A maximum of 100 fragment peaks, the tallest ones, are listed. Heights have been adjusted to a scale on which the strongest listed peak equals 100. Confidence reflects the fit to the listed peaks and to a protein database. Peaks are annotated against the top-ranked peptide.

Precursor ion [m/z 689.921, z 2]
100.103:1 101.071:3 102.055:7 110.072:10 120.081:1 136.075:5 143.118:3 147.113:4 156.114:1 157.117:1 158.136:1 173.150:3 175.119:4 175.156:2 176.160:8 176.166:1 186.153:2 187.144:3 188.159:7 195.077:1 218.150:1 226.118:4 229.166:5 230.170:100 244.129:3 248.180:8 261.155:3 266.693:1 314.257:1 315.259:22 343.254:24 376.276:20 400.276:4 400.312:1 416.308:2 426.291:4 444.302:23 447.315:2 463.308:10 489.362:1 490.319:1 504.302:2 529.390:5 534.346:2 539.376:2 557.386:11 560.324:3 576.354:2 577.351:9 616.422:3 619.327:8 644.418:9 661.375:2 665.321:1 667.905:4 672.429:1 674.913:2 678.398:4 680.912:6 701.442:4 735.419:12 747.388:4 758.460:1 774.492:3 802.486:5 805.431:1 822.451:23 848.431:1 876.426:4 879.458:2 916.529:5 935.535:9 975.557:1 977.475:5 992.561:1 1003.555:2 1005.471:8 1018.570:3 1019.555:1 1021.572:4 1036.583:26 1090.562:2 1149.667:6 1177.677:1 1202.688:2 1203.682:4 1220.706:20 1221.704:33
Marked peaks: 376.276 -> y(1) +K[TMT6plex] | 463.308 -> y(2) +S | 577.351 -> y(3) +N | 678.398 -> y(4) +T | 735.419 -> y(5) +G | 822.451 -> y(6) +S | 935.535 -> y(7) +L | 1036.583 -> y(8) +T | 343.254 -> b(1) +[TMT6plex]-I | 444.302 -> b(2) +T | 557.386 -> b(3) +L | 644.418 -> b(4) +S | 701.442 -> b(5) +G | 802.486 -> b(6) +T | 916.529 -> b(7) +N | 1003.555 -> b(8) +S | 560.324 -> y(3)-17 | 661.375 -> y(4)-17 | 805.431 -> y(6)-17 | 1018.570 -> y(8)-18 | 1019.555 -> y(8)-17 | 426.291 -> b(2)-18 | 539.376 -> b(3)-18 | 315.259 -> a(1) | 416.308 -> a(2) | 529.390 -> a(3) | 616.422 -> a(4) | 774.492 -> a(6) | 680.912 -> p-18^2+ | 230.170 -> whole tag
Ranked matches:
1. [TMT6plex]-ITLSGTNSK[TMT6plex] [very strong, 99%]
Bonds covered: 8 of 8
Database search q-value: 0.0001
Protein match: Zinc finger protein 800 (ZNF800, Q2TB10)
Species: Homo sapiens
Observed mass: 1377.827 Da
Residues the ladder does not order: none

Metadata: Species of origin: Homo sapiens. Conditions of this sample: strain: A549; material: cells; time: 3 days after transfection; medium: DMEM with 10% fetal calf serum; mixed conditions: siControl and siKMT9alpha knock-down, 4 replicates each. The protein sample was treated with trypsin for digestion. Acquired on Q Exactive with HCD.